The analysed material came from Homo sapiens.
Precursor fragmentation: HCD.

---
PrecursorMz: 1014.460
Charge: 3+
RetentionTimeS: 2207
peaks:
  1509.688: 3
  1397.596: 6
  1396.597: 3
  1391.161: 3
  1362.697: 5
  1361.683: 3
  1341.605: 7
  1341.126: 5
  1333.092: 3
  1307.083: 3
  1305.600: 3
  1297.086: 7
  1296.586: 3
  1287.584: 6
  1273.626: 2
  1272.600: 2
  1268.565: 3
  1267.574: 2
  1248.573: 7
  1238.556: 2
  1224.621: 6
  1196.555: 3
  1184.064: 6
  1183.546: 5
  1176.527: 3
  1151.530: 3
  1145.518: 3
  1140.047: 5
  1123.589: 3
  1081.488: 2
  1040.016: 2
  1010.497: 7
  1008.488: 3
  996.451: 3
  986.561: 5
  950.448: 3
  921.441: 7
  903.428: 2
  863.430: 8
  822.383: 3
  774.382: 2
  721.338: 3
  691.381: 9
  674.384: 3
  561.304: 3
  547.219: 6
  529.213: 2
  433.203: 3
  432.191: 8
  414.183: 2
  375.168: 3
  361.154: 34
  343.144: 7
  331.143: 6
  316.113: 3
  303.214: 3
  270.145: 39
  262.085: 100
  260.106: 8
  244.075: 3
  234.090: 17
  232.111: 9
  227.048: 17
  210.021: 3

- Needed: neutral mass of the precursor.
  By the relation M = (m/z − 1.00728) × 3, M is 3040.358 Da.

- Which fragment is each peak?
  y6 = 691.381 | y8 +GD = 863.430 | y9 +F = 1010.497 | y10 +L = 1123.589 | y11 +T = 1224.621 | y12 +H = 1361.683 | y18++ = 1040.016 | y20++ +AE = 1140.047 | y21++ +S = 1183.546 | y23++ +DE = 1305.600 | y24++ +A = 1341.126 | b2 +TC[Carbamidomethyl] = 262.085 | b3 +V = 361.154 | b4 +A = 432.191 | b5 +D = 547.219 | b23++ = 1296.586 | y23-NH3++ = 1297.086 | b2-H2O = 244.075 | b3-H2O = 343.144 | b4-H2O = 414.183 | b5-H2O = 529.213 | b23-H2O++ = 1287.584 | a2 = 234.090 | int C[Carbamidomethyl]V-CO = 232.111 | int C[Carbamidomethyl]V = 260.106 | int ADE = 316.113 | int C[Carbamidomethyl]VA = 331.143 | int LC[Carbamidomethyl]T = 375.168 | y12 isotope = 1362.697

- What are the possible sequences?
  TC[Carbamidomethyl]VADESAENC[Carbamidomethyl]DKSLHTLFGDKLC[Carbamidomethyl]TVA - near certain, 99%